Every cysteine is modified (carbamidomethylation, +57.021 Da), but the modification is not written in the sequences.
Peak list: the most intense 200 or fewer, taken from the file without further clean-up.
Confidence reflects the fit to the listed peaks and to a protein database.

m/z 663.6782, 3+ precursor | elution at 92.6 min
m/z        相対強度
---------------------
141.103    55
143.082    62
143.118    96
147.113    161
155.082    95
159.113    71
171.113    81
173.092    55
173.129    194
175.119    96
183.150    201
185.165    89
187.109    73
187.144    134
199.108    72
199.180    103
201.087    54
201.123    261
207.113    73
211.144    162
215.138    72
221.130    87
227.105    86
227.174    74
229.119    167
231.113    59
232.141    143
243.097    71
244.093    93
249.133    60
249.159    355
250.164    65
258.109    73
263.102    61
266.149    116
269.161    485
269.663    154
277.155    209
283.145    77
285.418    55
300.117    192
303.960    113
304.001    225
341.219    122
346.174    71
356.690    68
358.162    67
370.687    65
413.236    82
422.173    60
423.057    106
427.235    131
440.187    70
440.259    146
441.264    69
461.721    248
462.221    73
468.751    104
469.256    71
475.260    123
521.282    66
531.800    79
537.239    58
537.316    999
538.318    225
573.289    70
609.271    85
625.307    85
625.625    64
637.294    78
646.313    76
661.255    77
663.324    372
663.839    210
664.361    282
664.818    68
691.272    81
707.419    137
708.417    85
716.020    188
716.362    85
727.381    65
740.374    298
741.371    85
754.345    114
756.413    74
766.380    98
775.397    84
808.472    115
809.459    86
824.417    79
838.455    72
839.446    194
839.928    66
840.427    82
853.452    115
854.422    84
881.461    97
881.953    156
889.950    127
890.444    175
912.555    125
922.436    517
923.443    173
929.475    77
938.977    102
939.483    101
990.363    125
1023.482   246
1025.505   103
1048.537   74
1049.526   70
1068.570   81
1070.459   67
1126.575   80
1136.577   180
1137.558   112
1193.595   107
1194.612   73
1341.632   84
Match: LPTFGSHILTPAEMEAFK
Certainty: highly likely
Lower-ranked matches: n/a
Molecular formula: C92H141N21O26S | Calculated monoisotopic mass: 1988.0077 Da | Share of listed intensity explained: 22% | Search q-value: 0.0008 | Protein match: GTPase-activating protein and VPS9 domain-containing protein 1 (GAPVD1, A5D794) | Location: 851-868 | Taxon: Bos taurus | Measured neutral mass: 1988.013 Da | Stretches of unproven order: L1-P2, T3-H7, P11-A12, M14-F17
Identified fragments: 147.113 y1, 183.150 a2, 211.144 b2, 277.155 y2-NH3, 346.174 int. PTF, 370.687 b7++, 427.235 b8++, 461.721 y8++, 462.221 y8++ iso1, 625.307 y5, 740.374 b7, 741.371 b7 iso1, 754.345 y6, 853.452 b8, 889.950 y16++, 922.436 y8, 923.443 y8 iso1, 929.475 y17-H2O++, 1023.482 y9, 1136.577 y10

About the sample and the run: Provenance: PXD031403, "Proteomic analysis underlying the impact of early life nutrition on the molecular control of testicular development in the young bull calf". Origin (species): Bos taurus. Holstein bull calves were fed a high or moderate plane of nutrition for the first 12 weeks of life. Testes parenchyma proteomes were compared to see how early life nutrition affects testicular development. Digestion enzyme: trypsin. Spectra were recorded on Q Exactive using HCD fragmentation.